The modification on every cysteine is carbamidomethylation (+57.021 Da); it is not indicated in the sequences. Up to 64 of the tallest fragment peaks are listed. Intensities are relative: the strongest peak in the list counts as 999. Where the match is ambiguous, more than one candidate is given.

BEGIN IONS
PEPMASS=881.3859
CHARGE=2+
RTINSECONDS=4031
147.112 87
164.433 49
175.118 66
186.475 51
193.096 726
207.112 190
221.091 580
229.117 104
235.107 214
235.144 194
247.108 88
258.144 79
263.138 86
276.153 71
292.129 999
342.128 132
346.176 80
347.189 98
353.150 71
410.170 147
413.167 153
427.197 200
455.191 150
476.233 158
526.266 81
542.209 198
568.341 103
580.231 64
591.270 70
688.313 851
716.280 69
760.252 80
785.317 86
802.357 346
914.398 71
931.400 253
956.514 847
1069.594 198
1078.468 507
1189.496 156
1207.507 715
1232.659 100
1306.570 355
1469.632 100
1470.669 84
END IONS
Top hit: YGAHQPENLCLDGCK - 40%
Measured neutral mass: 1760.757 Da
Identified fragments: b3 292.129; a2 193.096; b2 221.091; y1 147.112; y12 1470.669

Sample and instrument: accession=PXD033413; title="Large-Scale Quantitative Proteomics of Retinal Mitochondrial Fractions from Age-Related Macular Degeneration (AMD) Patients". Species of origin: Homo sapiens. The sample: material: retinal pigment epithelium, organelle-enriched fraction; clinical group: early AMD (Minnesota Grading System stage 2). Protein cleavage by trypsin. Acquisition instrument: Orbitrap Fusion Lumos.